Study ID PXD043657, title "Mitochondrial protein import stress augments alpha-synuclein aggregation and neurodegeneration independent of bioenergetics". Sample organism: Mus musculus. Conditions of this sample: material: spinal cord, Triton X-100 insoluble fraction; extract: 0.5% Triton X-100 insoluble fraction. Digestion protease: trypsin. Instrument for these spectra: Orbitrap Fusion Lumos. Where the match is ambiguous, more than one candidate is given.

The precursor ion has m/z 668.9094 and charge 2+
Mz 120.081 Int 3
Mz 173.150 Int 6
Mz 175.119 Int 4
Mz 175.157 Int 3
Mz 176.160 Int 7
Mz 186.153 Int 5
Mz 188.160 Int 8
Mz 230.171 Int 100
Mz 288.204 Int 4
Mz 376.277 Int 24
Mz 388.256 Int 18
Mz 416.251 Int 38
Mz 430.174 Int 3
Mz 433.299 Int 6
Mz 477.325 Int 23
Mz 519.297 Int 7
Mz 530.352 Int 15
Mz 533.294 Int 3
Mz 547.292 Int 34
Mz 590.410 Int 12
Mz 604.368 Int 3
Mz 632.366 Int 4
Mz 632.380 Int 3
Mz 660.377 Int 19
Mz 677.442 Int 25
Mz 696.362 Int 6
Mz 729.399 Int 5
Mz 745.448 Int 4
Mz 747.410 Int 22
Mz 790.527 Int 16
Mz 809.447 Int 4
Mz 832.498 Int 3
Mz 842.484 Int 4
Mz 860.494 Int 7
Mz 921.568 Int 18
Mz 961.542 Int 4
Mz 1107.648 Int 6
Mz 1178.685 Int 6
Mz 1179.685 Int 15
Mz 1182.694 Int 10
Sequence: (tmt)-WMLSLTK(tmt)
Posterior probability: 99%
Runners-up: none
PTMs: a TMT 6/10/11-plex tag on the N-terminus and a TMT 6/10/11-plex tag on K7
Molecular formula: C57[13C]8H107N11[15N]2O14S
Theoretical neutral mass: 1335.7990 Da
Precursor error: +3.9 ppm
Share of listed intensity explained: 75%
Cleavages seen: 6 of 6
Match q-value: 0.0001
Species: Mus musculus
Explained peaks:
Mz 120.081 Int 3 (?)
Mz 173.150 Int 6 (?)
Mz 175.119 Int 4 (?)
Mz 175.157 Int 3 (?)
Mz 176.160 Int 7 (?)
Mz 186.153 Int 5 (?)
Mz 188.160 Int 8 (?)
Mz 230.171 Int 100 (tag ion)
Mz 288.204 Int 4 (?)
Mz 376.277 Int 24 (y1)
Mz 388.256 Int 18 (a1)
Mz 416.251 Int 38 (b1)
Mz 430.174 Int 3 (?)
Mz 433.299 Int 6 (?)
Mz 477.325 Int 23 (y2)
Mz 519.297 Int 7 (a2)
Mz 530.352 Int 15 (?)
Mz 533.294 Int 3 (?)
Mz 547.292 Int 34 (b2)
Mz 590.410 Int 12 (y3)
Mz 604.368 Int 3 (?)
Mz 632.366 Int 4 (?)
Mz 632.380 Int 3 (a3)
Mz 660.377 Int 19 (b3)
Mz 677.442 Int 25 (y4)
Mz 696.362 Int 6 (?)
Mz 729.399 Int 5 (b4-H2O)
Mz 745.448 Int 4 (?)
Mz 747.410 Int 22 (b4)
Mz 790.527 Int 16 (y5)
Mz 809.447 Int 4 (?)
Mz 832.498 Int 3 (a5)
Mz 842.484 Int 4 (b5-H2O)
Mz 860.494 Int 7 (b5)
Mz 921.568 Int 18 (y6)
Mz 961.542 Int 4 (b6)
Mz 1107.648 Int 6 (?)
Mz 1178.685 Int 6 (?)
Mz 1179.685 Int 15 (?)
Mz 1182.694 Int 10 (?)